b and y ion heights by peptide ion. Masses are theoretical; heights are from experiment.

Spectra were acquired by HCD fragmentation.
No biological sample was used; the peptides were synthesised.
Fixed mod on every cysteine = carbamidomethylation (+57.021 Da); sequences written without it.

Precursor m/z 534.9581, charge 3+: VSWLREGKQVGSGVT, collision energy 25
120.066 82 y1
187.108 14 b2
219.134 4 y2
373.187 4 b3
420.209 1 y5
486.271 10 b4
542.799 2 b9 2+
559.302 3 y11 2+
592.333 4 b10 2+
615.844 7 y12 2+
620.844 3 b11 2+
642.372 8 b5
664.359 4 b12 2+
692.870 87 b13 2+
708.883 44 y13 2+
742.404 100 b14 2+
752.399 39 y14 2+
771.415 4 b6
828.436 4 b7
956.531 2 b8
1084.590 2 b9

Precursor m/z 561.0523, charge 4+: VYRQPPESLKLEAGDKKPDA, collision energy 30
302.135 100 y3
322.679 17 b5 2+
365.690 17 y7 2+
401.209 83 y8 2+
430.230 17 y4
435.727 33 b7 2+
479.243 33 b8 2+
504.612 17 b13 3+
522.272 33 y10 2+
533.286 17 y15 3+
558.325 50 y5
561.962 17 b15 3+
586.320 17 y11 2+
644.352 17 b5
647.358 50 b17 3+
686.378 50 y13 2+
720.896 33 b12 2+
730.373 33 y7
801.410 33 y8
930.453 17 y9

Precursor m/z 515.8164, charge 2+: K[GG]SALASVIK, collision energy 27
147.113 39 y1
260.197 27 y2
330.177 23 b2
359.265 6 y3
386.222 1 b7 2+
401.214 17 b3
446.297 18 y4
514.298 16 b4
517.334 36 y5
585.336 12 b5
630.419 34 y6
672.367 10 b6
701.456 100 y7
771.436 39 b7
788.488 74 y8
884.520 23 b8

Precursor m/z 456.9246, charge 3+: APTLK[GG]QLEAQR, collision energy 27
169.097 16 b2
175.119 11 y1
187.611 2 y3 2+
252.132 4 y4 2+
270.145 8 b3
303.178 10 y2
308.674 6 y5 2+
313.187 7 b5 2+
372.704 1 y6 2+
374.215 74 y3
377.216 5 b6 2+
383.229 8 b4
433.758 2 b7 2+
493.773 21 y7 2+
498.280 2 b8 2+
503.257 100 y4
550.315 10 y8 2+
600.838 16 y9 2+
616.341 51 y5
625.367 8 b5
649.365 17 y10 2+
744.400 17 y6
753.425 10 b6
866.509 2 b7
986.538 5 y7

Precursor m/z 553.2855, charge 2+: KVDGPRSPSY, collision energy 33
182.081 6 y1
228.171 11 b2
269.113 2 y2
343.198 8 b3
366.166 8 y3
453.198 2 y4
462.749 7 b9 2+
653.373 2 b6
706.352 12 y6
740.405 5 b7
763.373 77 y7
878.400 100 y8
924.490 3 b9

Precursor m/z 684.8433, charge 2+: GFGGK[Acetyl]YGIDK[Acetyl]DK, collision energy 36
147.113 8 y1
205.097 25 b2
262.119 4 b3
262.140 19 y2
319.140 4 b4
432.245 48 y3
489.246 5 b5
525.777 2 y8 2+
547.272 54 y4
652.309 1 b6
660.356 16 y5
717.378 100 y6
880.441 90 y7
1050.547 8 y8
1107.568 8 y9
1164.589 21 y10

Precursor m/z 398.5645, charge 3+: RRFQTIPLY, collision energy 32
182.081 62 y1
294.672 4 b4 2+
295.165 3 y2
345.196 65 b5 2+
401.738 100 b6 2+
450.264 69 b7 2+
460.278 2 b3
506.806 18 b8 2+
588.336 2 b4
689.384 2 b5
802.468 8 b6
899.521 2 b7

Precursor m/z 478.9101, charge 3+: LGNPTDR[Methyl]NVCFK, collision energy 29
147.113 6 y1
171.113 15 b2
285.156 7 b3
294.181 7 y2
419.224 4 y6 2+
454.212 7 y3
476.737 1 y7 2+
527.261 6 y8 2+
553.280 1 y4
575.787 100 y9 2+
632.809 31 y10 2+
661.320 89 y11 2+
667.323 5 y5
1053.515 1 y8
1150.567 2 y9

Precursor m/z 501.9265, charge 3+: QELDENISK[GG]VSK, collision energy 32
147.113 9 y1
234.145 21 y2
258.108 6 b2
331.695 3 y5 2+
333.213 19 y3
371.193 5 b3
388.237 3 y6 2+
486.219 6 b4
567.293 2 y9 2+
575.351 23 y4
615.262 6 b5
662.383 100 y5
729.305 14 b6
775.467 14 y6
889.510 5 y7
1018.553 2 y8
1133.580 2 y9

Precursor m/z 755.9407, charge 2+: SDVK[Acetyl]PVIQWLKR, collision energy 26
175.119 3 y1
203.066 1 b2
302.135 4 b3
303.214 1 y2
472.240 16 b4
520.324 17 y8 2+
602.377 1 y4
605.377 22 y9 2+
654.911 14 y10 2+
730.436 5 y5
843.520 4 y6
942.588 3 y7
1039.641 100 y8
1209.747 4 y9

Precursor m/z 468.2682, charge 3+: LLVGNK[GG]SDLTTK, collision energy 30
147.113 14 y1
227.175 52 b2
248.160 19 y2
326.244 2 b3
349.208 21 y3
413.743 1 b7 2+
453.748 16 y7 2+
462.292 18 y4
510.770 32 y8 2+
539.280 49 y9 2+
577.319 21 y5
578.322 5 b10 2+
588.815 100 y10 2+
645.357 18 y11 2+
664.351 59 y6
906.489 11 y7
1020.532 5 y8
1077.553 19 y9